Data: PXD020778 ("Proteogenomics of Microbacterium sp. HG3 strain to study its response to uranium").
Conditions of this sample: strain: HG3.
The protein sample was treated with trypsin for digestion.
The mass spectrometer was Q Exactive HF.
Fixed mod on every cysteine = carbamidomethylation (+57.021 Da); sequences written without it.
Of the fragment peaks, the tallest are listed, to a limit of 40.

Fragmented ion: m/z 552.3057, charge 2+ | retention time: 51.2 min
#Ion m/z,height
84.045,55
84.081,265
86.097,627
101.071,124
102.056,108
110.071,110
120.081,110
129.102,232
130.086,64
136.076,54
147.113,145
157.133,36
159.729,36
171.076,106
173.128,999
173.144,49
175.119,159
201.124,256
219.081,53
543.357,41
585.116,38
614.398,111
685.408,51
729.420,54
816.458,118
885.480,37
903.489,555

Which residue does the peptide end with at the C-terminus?
R (arginine).

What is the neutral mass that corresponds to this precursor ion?
Using (m/z − 1.00728) × 2, the mass is 1102.597 Da.

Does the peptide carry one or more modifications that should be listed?
No reportable modification.

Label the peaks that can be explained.
173.128 a2 | 86.097 immonium L/I | 903.489 y9 | 201.124 b2 | 175.119 y1 | 816.458 y8 | 614.398 y6 | 729.420 y7 | 543.357 y5 | 885.480 y9-18

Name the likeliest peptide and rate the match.
TVSSDAAALLR, confident, 99%

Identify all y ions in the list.
y1, y5, y6, y7, y8 and y9.

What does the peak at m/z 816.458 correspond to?
Ion: y8. m/z: 816.458. Corresponds to the last 8 residues (SDAAALLR), charge 1+.

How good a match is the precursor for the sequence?
The calculated m/z comes out at 552.3064, for an error of -1.3 ppm.